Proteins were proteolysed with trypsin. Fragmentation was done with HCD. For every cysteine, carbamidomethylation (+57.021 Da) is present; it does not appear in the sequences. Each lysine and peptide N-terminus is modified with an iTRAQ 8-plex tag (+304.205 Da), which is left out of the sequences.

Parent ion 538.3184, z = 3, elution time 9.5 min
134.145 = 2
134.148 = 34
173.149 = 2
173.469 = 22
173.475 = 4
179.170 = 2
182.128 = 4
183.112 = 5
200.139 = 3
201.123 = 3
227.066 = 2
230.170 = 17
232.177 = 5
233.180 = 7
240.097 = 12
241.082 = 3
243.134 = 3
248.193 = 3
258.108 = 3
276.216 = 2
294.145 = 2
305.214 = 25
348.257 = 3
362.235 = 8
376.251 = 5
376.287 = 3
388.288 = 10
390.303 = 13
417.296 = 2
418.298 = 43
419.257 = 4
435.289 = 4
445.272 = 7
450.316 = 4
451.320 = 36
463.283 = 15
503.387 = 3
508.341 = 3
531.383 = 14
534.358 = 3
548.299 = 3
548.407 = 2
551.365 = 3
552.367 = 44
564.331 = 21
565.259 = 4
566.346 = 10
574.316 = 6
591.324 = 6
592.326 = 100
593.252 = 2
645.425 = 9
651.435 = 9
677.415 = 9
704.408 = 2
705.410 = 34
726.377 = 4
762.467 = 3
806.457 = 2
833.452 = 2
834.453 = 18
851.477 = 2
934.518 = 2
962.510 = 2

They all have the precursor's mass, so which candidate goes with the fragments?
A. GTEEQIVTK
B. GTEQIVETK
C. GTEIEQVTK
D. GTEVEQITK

C - GTEIEQVTK.

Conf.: firm
Marked peaks: 592.33 is b3; 552.37 is y2; 451.32 is y1; 705.41 is b4; 305.21 is cleaved tag; 564.33 is a3; 834.45 is b5; 463.28 is b2; 240.10 is internal-EQ-H2O; 677.42 is a4; 651.44 is y3; 362.24 is b1; 445.27 is b2-H2O; 574.32 is b3-H2O; 183.11 is internal-VT-H2O; 435.29 is a2; 258.11 is internal-EQ; 762.47 is y4-NH3; 534.36 is y2-H2O; 201.12 is internal-VT; 243.13 is internal-EI; 962.51 is b6; 934.52 is a6; 806.46 is a5